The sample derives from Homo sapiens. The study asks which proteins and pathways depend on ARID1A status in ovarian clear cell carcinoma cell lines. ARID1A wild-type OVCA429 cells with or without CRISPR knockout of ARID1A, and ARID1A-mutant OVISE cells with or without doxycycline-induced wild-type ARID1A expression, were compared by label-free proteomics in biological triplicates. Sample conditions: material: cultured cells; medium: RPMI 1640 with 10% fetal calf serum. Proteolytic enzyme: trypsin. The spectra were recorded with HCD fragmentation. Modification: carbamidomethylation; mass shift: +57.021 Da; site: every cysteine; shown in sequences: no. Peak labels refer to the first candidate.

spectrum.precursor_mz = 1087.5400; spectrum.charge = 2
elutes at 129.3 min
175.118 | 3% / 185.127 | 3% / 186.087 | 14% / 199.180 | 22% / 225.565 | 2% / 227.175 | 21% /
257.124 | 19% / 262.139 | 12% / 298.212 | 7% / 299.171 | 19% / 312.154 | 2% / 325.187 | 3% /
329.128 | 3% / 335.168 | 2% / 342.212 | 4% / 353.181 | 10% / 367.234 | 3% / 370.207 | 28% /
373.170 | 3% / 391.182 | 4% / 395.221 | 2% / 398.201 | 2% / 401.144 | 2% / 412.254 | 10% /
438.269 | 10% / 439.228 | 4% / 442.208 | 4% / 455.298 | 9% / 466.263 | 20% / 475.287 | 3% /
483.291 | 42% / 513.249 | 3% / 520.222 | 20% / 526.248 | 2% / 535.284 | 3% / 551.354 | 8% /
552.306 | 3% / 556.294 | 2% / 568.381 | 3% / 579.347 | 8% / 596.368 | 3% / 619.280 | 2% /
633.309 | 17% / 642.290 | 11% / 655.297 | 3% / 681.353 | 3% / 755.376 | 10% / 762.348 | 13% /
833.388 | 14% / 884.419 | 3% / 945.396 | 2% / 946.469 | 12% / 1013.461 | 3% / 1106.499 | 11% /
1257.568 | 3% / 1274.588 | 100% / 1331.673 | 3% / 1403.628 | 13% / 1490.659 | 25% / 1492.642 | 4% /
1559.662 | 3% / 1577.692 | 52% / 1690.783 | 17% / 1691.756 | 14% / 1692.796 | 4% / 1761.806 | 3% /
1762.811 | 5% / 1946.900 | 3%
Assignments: 262.139 -> y2 +DK; 391.182 -> y3 +E; 520.222 -> y4 +E; 633.309 -> y5 +I; 762.348 -> y6 +E; 833.388 -> y7 +A; 946.469 -> y8 +L; 1106.499 -> y9 +C; 1274.588 -> y11 +PA; 1403.628 -> y12 +E; 1490.659 -> y13 +S; 1577.692 -> y14 +S; 1690.783 -> y15 +L; 1761.806 -> y16 +A; 1946.900 -> y18 +AN; 227.175 -> b2 +II; 298.212 -> b3 +A; 412.254 -> b4 +N; 483.291 -> b5 +A; 596.368 -> b6 +L; 373.170 -> y3-H2O; 1257.568 -> y11-NH3; 466.263 -> b5-NH3; 579.347 -> b6-NH3; 199.180 -> a2; 455.298 -> a5; 568.381 -> a6; 185.127 -> int IA; 186.087 -> int AN; 257.124 -> int ANA; 299.171 -> int IAN; 329.128 -> int PAC; 370.207 -> int IANA; 442.208 -> int PACL; 513.249 -> int PACLA; 642.290 -> int PACLAE; 1762.811 -> y16 M+1
Top candidate: IIANALSSEPACLAEIEEDK selected as M+1
Chance of being right: 90%
Alternative assignments: -
Modified residues: only the fixed ones
Formula: C92H153N23O35S
Monoisotopic mass: 2172.0620 Da
Bonds covered: 16 of 19
Protein: DNA-dependent protein kinase catalytic subunit (PRKDC, P78527)
Position in protein: 3336-3355
Neutral mass: 2173.065 Da (M+1 peak)